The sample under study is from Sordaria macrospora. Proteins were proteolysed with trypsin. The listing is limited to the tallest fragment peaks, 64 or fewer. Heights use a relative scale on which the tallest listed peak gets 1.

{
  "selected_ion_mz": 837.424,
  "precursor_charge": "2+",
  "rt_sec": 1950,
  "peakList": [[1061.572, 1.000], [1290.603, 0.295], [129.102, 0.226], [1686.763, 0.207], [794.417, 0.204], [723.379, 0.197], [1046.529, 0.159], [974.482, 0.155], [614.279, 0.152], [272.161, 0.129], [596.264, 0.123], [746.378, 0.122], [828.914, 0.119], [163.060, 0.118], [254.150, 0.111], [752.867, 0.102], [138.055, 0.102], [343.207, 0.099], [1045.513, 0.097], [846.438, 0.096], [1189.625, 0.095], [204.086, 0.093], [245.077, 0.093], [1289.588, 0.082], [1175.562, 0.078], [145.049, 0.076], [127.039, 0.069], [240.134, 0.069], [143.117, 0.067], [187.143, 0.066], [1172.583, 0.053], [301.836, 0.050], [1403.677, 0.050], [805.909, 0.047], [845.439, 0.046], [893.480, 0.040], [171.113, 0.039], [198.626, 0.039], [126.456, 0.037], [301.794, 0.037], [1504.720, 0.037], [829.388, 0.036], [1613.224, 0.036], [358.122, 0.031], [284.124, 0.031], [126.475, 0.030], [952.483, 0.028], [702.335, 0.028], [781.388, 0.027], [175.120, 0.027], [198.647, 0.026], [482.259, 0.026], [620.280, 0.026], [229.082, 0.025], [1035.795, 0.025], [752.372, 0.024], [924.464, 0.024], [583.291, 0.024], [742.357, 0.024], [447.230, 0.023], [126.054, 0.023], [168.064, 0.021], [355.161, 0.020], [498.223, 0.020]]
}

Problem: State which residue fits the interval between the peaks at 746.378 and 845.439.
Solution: It works out to 99.061, which fits valine (V) (residue mass 99.068).

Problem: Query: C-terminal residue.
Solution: Lysine (K).

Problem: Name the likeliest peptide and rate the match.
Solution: {"GLTIDEAEVNEAREK": 0.99}

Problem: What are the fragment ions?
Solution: y1-H2O at 129.102, a2 at 143.117, b2 at 171.113, b3-H2O at 254.150, b3 at 272.161, b5-H2O at 482.259, y6 at 746.378, y13^2+ at 752.372, parent-NH3^2+ at 828.914, b8 at 829.388, y7 at 845.439, y8 at 974.482, y9 at 1045.513, y11 at 1289.588

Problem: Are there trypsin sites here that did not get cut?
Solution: 1 missed: after R13.

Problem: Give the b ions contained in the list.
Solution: b2, b3 and b8.

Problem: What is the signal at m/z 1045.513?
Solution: m/z 1045.513, ion y9, the last 9 residues (AEVNEAREK), charge 1+.